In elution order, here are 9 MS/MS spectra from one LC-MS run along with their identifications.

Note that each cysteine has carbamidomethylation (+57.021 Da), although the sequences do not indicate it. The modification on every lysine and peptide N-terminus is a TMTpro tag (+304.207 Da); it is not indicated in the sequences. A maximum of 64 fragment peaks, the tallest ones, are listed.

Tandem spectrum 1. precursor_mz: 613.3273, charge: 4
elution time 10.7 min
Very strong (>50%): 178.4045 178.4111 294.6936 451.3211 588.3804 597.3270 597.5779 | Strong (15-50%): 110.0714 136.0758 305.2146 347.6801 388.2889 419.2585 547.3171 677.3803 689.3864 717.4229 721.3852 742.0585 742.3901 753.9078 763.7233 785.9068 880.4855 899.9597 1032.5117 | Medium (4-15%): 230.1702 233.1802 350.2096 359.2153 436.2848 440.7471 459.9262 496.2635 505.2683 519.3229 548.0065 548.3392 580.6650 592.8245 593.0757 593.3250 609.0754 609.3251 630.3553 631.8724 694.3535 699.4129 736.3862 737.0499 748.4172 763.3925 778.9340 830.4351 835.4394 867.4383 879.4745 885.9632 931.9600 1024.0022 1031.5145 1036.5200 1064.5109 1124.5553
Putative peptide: NQM(+15.99)AEKDEYEHK
Probability correct: 0.99
Peak assignments: 451.3211 (y1) | 597.5779 (prec-CH4SO++++ iso1) | 294.6936 (y2++) | 588.3804 (y2) | 597.3270 (prec-CH4SO++++) | 547.3171 (b2) | 110.0714 (imm H) | 305.2146 (tag ion) | 419.2585 (b1) | 136.0758 (imm Y) | 785.9068 (b8++) | 717.4229 (y3) | 880.4855 (y4) | 677.3803 (internal-EKD) | 721.3852 (b7++) | 350.2096 (y3-H2O++) | 505.2683 (y5++) | 496.2635 (y5-H2O++) | 440.7471 (y4++) | 548.3392 (internal-KD) | 931.9600 (b10++) | 609.3251 (prec-NH3++++ iso1) | 699.4129 (y3-H2O) | 1124.5553 (y6) | 630.3553 (b3-CH4SO) | 830.4351 (b5-CH4SO) | 519.3229 (a2) | 609.0754 (prec-NH3++++) | 359.2153 (y3++) | 748.4172 (internal-AEKD) | 694.3535 (b3) | 778.9340 (y7++) | 867.4383 (b9++)

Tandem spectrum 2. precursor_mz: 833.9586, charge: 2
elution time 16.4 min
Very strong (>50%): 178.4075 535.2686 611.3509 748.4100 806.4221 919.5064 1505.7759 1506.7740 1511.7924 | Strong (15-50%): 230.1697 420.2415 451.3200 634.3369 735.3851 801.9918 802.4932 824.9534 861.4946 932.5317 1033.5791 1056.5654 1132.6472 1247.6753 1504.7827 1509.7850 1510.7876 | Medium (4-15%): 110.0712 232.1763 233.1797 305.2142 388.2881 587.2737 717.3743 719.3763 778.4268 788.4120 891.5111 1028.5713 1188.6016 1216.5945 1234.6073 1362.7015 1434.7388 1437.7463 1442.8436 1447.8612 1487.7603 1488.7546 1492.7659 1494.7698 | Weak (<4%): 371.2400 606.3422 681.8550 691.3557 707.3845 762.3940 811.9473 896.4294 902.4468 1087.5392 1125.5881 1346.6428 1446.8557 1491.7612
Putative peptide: DDVTALHCK
Probability correct: 0.99
Peak assignments: 748.4100 (y3) | 919.5064 (b6) | 611.3509 (y2) | 806.4221 (b5) | 535.2686 (b2) | 1056.5654 (b7) | 861.4946 (y4) | 451.3200 (y1) | 1033.5791 (y6) | 932.5317 (y5) | 735.3851 (b4) | 634.3369 (b3) | 1132.6472 (y7) | 1247.6753 (y8) | 420.2415 (b1) | 824.9534 (prec-H2O++) | 1216.5945 (b8) | 1028.5713 (a7) | 788.4120 (b5-H2O) | 305.2142 (tag ion) | 891.5111 (a6) | 778.4268 (a5) | 717.3743 (b4-H2O) | 1188.6016 (a8) | 110.0712 (imm H) | 606.3422 (a3)

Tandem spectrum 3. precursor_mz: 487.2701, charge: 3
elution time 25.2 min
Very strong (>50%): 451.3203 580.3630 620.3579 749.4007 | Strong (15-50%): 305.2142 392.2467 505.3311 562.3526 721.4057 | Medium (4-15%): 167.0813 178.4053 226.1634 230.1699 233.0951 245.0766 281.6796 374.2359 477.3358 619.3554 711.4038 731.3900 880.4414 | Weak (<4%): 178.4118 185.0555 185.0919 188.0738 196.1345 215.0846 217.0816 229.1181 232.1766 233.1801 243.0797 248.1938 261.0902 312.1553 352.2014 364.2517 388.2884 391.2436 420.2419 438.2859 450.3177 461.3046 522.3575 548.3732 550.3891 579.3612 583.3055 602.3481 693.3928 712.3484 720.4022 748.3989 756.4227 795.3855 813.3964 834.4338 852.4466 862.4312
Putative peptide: SLDEMEK
Probability correct: 0.99
Peak assignments: 749.4007 (b4) | 620.3579 (b3) | 451.3203 (y1) | 580.3630 (y2) | 392.2467 (b1) | 721.4057 (a4) | 505.3311 (b2) | 562.3526 (y2-H2O) | 305.2142 (tag ion) | 281.6796 (y2-H2O++) | 711.4038 (y3) | 880.4414 (b5) | 245.0766 (internal-DE) | 731.3900 (b4-H2O) | 226.1634 (y1++) | 233.0951 (internal-EM-CO) | 477.3358 (a2) | 261.0902 (internal-EM) | 852.4466 (a5) | 364.2517 (a1) | 217.0816 (internal-DE-CO) | 243.0797 (internal-EM-H2O) | 229.1181 (internal-LD) | 862.4312 (b5-H2O) | 602.3481 (b3-H2O) | 693.3928 (y3-H2O)

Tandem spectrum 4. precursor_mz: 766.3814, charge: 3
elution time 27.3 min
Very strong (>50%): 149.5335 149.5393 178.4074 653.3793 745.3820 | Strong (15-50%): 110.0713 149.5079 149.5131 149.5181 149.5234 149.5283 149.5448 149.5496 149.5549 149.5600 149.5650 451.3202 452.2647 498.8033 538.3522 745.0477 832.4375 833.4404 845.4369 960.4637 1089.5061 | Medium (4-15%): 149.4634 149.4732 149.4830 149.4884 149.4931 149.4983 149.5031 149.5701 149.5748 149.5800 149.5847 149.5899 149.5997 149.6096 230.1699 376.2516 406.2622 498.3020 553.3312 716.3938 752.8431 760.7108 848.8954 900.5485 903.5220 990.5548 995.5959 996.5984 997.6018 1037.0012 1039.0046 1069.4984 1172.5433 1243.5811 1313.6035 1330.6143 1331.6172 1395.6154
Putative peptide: TFYEDEM(+15.99)ASHLDSK
Probability correct: 0.99
Peak assignments: 653.3793 (y3) | 538.3522 (y2) | 110.0713 (imm H) | 960.4637 (b5) | 451.3202 (y1) | 1089.5061 (b6) | 452.2647 (y5++) | 745.0477 (prec-CH4SO+++) | 845.4369 (b4) | 716.3938 (b3) | 903.5220 (y5) | 553.3312 (b2) | 990.5548 (y6) | 406.2622 (b1) | 1331.6172 (b9-CH4SO iso1) | 1330.6143 (b9-CH4SO) | 1243.5811 (b8-CH4SO) | 760.7108 (prec-NH3+++) | 1172.5433 (b7-CH4SO)

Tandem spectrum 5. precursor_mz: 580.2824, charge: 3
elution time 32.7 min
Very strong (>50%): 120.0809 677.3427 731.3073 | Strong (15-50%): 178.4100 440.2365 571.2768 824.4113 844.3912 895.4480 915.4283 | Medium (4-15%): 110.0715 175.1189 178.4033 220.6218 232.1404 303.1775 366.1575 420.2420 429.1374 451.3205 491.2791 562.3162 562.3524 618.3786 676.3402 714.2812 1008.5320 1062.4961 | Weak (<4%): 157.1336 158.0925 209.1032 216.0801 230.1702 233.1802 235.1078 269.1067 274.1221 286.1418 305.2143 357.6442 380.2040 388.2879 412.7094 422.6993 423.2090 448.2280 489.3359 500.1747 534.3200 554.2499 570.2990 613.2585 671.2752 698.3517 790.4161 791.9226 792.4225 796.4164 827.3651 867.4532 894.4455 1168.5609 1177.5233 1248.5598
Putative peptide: DAADFAICMHAGR
Probability correct: 0.99
Peak assignments: 677.3427 (b4) | 731.3073 (y6) | 120.0809 (imm F) | 895.4480 (b6) | 824.4113 (b5) | 844.3912 (y7) | 571.2768 (y5) | 440.2365 (y4) | 915.4283 (y8) | 491.2791 (b2) | 303.1775 (y3) | 562.3162 (b3) | 366.1575 (y6++) | 420.2420 (b1) | 220.6218 (y4++) | 1062.4961 (y9) | 232.1404 (y2) | 714.2812 (y6-NH3) | 110.0715 (imm H) | 1008.5320 (b7) | 429.1374 (internal-CMH) | 175.1189 (y1) | 796.4164 (a5) | 422.6993 (y7++) | 867.4532 (a6) | 1177.5233 (y10) | 305.2143 (tag ion) | 209.1032 (internal-HA) | 423.2090 (y4-NH3) | 357.6442 (y6-NH3++) | 269.1067 (internal-MH) | 1248.5598 (y11) | 286.1418 (y5++) | 500.1747 (internal-CMHA) | 827.3651 (y7-NH3) | 274.1221 (internal-IC) | 158.0925 (y1-NH3) | 1168.5609 (b8) | 554.2499 (y5-NH3) | 534.3200 (a3)

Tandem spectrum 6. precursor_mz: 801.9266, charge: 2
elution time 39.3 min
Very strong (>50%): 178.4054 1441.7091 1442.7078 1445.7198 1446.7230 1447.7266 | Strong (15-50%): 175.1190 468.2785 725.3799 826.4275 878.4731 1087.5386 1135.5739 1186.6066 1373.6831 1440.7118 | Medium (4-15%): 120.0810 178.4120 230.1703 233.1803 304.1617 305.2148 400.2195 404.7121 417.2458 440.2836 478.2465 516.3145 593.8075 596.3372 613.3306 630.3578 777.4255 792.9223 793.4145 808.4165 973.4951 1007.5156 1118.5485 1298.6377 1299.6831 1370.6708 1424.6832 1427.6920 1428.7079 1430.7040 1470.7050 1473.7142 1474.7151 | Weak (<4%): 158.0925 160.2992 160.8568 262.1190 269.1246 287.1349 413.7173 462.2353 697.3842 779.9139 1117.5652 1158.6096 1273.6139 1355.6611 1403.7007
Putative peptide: YQETFNVIER
Probability correct: 0.99
Peak assignments: 175.1190 (y1) | 1087.5386 (b6) | 1135.5739 (y9) | 878.4731 (y7) | 468.2785 (b1) | 1186.6066 (b7) | 725.3799 (b3) | 826.4275 (b4) | 1007.5156 (y8) | 596.3372 (b2) | 440.2836 (a1) | 973.4951 (b5) | 793.4145 (prec-NH3++) | 305.2148 (tag ion) | 516.3145 (y4) | 613.3306 (y5-NH3) | 120.0810 (imm F) | 808.4165 (b4-H2O) | 777.4255 (y6) | 792.9223 (prec-H2O++) | 630.3578 (y5) | 1299.6831 (b8) | 1118.5485 (y9-NH3) | 417.2458 (y3) | 400.2195 (y3-NH3) | 304.1617 (y2) | 287.1349 (y2-NH3) | 158.0925 (y1-NH3) | 1158.6096 (a7) | 1117.5652 (y9-H2O) | 697.3842 (a3) | 462.2353 (internal-TFNV)

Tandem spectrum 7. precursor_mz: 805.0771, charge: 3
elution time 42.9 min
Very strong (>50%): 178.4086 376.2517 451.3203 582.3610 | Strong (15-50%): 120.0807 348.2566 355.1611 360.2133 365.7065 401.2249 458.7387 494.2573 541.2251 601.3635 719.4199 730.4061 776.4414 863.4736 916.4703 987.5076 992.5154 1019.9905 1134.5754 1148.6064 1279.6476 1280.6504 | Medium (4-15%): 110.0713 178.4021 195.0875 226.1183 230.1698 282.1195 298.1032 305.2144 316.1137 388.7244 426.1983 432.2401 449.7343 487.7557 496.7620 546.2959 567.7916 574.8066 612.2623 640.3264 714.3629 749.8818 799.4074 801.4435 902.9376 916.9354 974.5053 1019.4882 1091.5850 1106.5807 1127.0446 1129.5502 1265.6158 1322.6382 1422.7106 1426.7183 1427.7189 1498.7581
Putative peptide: APQEADAFMGVESGHMK
Probability correct: 0.99
Peak assignments: 376.2517 (b1) | 582.3610 (y2) | 451.3203 (y1) | 987.5076 (b7) | 863.4736 (y5) | 1148.6064 (y8) | 992.5154 (y6) | 916.4703 (b6) | 601.3635 (b3) | 776.4414 (y4) | 120.0807 (imm F) | 360.2133 (y3++) | 1134.5754 (b8) | 541.2251 (internal-PQEAD) | 730.4061 (b4) | 719.4199 (y3) | 1280.6504 (y9 iso1) | 355.1611 (internal-PQE) | 1279.6476 (y9) | 348.2566 (a1) | 110.0713 (imm H) | 432.2401 (y5++) | 574.8066 (y8++) | 226.1183 (internal-PQ) | 801.4435 (b5) | 974.5053 (y6-H2O) | 305.2144 (tag ion) | 1322.6382 (b10) | 388.7244 (y4++) | 1019.4882 (y16++) | 496.7620 (y6++) | 640.3264 (y9++) | 1265.6158 (b9) | 426.1983 (internal-PQEA) | 612.2623 (internal-PQEADA) | 487.7557 (y6-H2O++) | 799.4074 (prec-NH3+++) | 1091.5850 (y7) | 1427.7189 (y10 iso1) | 282.1195 (internal-SGH) | 546.2959 (y7++) | 298.1032 (internal-EAD-H2O) | 316.1137 (internal-EAD) | 1426.7183 (y10) | 1106.5807 (a8) | 195.0875 (internal-GH)

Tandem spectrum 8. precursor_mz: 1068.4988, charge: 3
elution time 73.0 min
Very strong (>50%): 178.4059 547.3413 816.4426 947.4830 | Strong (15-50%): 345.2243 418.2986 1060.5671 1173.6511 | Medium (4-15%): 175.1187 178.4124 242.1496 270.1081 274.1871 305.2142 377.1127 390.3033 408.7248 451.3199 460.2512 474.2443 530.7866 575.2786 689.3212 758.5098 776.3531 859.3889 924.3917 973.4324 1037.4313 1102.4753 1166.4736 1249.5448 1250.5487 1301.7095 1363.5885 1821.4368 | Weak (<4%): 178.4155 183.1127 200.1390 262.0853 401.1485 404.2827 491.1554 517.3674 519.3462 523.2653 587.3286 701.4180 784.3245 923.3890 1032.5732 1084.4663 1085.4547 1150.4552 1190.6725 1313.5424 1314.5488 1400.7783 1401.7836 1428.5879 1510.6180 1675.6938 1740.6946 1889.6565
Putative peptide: IEPGDMLLQVNDM(+15.99)NFENM(+15.99)SNDDAVR
Probability correct: 0.90
Peak assignments: 816.4426 (b5) | 947.4830 (b6) | 547.3413 (b2) | 1060.5671 (b7) | 418.2986 (b1) | 1173.6511 (b8) | 345.2243 (y3) | 460.2512 (y4) | 270.1081 (internal-PGD) | 175.1187 (y1) | 776.3531 (y7) | 973.4324 (y9-CH4SO) | 1102.4753 (y10-CH4SO) | 1301.7095 (b9) | 1037.4313 (y9) | 1166.4736 (y10) | 689.3212 (y6) | 575.2786 (y5) | 1250.5487 (y11-CH4SO iso1) | 242.1496 (internal-LQ) | 1249.5448 (y11-CH4SO) | 274.1871 (y2) | 1363.5885 (y12-CH4SO) | 859.3889 (y8-CH4SO) | 377.1127 (internal-NDM(+15.99)) | 305.2142 (tag ion) | 390.3033 (a1) | 1314.5488 (y11 iso1) | 1032.5732 (a7) | 1313.5424 (y11) | 923.3890 (y8) | 519.3462 (a2) | 1401.7836 (b10 iso1) | 1400.7783 (b10) | 401.1485 (internal-PGDM) | 1510.6180 (y13-CH4SO) | 262.0853 (internal-M(+15.99)N) | 491.1554 (internal-NDM(+15.99)N) | 701.4180 (b4)

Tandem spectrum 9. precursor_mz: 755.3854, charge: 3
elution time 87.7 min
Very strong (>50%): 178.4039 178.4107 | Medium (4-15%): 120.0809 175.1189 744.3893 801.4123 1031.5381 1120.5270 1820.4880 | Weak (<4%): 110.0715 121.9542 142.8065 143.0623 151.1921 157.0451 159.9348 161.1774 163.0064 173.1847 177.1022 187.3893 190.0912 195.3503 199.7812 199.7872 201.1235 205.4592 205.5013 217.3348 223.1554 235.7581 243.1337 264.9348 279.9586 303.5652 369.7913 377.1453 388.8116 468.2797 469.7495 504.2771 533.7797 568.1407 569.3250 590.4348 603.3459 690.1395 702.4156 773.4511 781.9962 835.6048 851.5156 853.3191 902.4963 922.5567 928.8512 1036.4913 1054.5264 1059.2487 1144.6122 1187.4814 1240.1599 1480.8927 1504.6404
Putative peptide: YFEGFGDIEEAVVITDR
Probability correct: 0.99
Peak assignments: 120.0809 (imm F) | 1120.5270 (b7) | 801.4123 (b4) | 1031.5381 (y9) | 175.1189 (y1) | 744.3893 (b3) | 702.4156 (y6) | 902.4963 (y8) | 773.4511 (y7) | 504.2771 (y4) | 603.3459 (y5) | 468.2797 (b1) | 1144.6122 (y10)

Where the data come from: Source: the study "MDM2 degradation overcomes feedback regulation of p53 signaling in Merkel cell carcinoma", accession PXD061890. The specimen is from Homo sapiens. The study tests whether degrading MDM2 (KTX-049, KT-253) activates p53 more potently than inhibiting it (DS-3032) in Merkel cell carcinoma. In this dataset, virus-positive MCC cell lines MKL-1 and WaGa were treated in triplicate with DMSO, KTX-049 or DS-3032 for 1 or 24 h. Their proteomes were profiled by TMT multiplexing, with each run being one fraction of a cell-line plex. enzyme=trypsin. Recorded with HCD fragmentation (instrument: Orbitrap Fusion Lumos).